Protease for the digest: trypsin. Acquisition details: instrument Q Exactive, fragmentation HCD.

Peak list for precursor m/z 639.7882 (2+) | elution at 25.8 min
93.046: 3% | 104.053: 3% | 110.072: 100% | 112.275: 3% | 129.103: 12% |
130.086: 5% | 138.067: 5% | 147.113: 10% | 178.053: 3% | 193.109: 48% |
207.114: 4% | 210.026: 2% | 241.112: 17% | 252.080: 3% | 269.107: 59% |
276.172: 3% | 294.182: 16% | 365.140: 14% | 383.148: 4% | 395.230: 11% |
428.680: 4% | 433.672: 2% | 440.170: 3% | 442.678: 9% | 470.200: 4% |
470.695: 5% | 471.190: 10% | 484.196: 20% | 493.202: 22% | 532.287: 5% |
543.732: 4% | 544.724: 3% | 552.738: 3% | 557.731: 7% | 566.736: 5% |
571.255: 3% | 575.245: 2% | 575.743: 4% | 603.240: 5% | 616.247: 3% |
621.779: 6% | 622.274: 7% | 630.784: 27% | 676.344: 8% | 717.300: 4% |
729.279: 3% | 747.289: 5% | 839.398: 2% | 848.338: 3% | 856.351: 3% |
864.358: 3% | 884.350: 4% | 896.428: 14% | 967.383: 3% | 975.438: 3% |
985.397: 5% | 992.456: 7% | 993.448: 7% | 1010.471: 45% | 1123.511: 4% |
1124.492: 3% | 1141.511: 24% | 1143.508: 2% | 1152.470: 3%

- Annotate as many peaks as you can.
  147.113 -> y1 +K | 294.182 -> y2 +F | 395.230 -> y3 +T | 532.287 -> y4 +H | 676.344 -> y6 +GS | 896.428 -> y8 +GY | 1010.471 -> y9 +N | 1141.511 -> y10 +M | 571.255 -> y10^2+ | 269.107 -> b2 +HM | 383.148 -> b3 +N | 440.170 -> b4 +G | 603.240 -> b5 +Y | 747.289 -> b7 +GS | 884.350 -> b8 +H | 442.678 -> b8^2+ | 985.397 -> b9 +T | 493.202 -> b9^2+ | 566.736 -> b10^2+ +F | 129.103 -> y1-H2O | 130.086 -> y1-NH3 | 276.172 -> y2-H2O | 992.456 -> y9-H2O | 993.448 -> y9-NH3 | 1123.511 -> y10-H2O | 1124.492 -> y10-NH3 | 365.140 -> b3-H2O | 729.279 -> b7-H2O | 433.672 -> b8-H2O^2+ | 967.383 -> b9-H2O | 484.196 -> b9-H2O^2+ | 557.731 -> b10-H2O^2+ | 241.112 -> a2 | 575.245 -> a5 | 856.351 -> a8 | 630.784 -> prec-H2O^2+ | 104.053 -> imm. M | 110.072 -> imm. H

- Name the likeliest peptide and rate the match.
  HMNGYGSHTFK
Estimated confidence: near certain
Close rivals: none close

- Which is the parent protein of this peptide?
  Catalase (Cat, P24270), residues 211 to 221; number of other genes with the same peptide: 1.

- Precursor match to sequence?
  By calculation the m/z is 639.7878, which means an error of +0.6 ppm.

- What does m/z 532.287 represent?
  The ion observed at m/z 532.287 is y4. It represents the last 4 residues (HTFK), charge 1+.

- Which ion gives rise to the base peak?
  m/z 110.072 is identified as imm. H, representing the immonium ion of histidine.